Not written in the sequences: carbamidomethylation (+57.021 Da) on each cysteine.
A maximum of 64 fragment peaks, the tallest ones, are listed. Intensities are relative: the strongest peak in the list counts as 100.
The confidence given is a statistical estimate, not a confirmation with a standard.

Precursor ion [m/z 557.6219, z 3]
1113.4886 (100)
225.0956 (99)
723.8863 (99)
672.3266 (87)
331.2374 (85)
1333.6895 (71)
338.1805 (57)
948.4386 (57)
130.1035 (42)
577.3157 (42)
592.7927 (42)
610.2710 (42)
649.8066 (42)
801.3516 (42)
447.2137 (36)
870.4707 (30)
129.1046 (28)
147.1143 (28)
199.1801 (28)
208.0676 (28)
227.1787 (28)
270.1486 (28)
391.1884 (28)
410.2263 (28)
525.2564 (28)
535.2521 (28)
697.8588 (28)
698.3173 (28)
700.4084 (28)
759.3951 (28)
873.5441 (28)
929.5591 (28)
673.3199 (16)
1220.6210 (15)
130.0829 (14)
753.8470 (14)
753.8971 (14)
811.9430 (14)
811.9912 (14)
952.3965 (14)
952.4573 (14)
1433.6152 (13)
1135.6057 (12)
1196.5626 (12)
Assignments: 147.11 y1 | 447.21 y4 | 672.33 y6 | 948.44 y8 | 1333.69 y12 | 723.89 y13^2+ | 225.10 b2 | 338.18 b3 | 870.47 b8 | 577.32 b6-H2O
Assignment: SHILSGKFEPQNGEK
How sure: 0.99
Modifications: none; Calculated mass: 1669.8424 Da; Precursor error: +0.9 ppm; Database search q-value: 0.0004; Observed mass: 1669.844 Da; Stretches of unproven order: S1-H2, L4-K7, P10-Q11, N12-E14

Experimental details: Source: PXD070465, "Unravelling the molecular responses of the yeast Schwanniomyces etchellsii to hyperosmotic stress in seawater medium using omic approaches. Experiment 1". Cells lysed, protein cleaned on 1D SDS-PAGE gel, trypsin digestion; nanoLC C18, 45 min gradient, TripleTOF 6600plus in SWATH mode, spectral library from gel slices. Protease for the digest: trypsin. Acquisition was done on TripleTOF 6600+.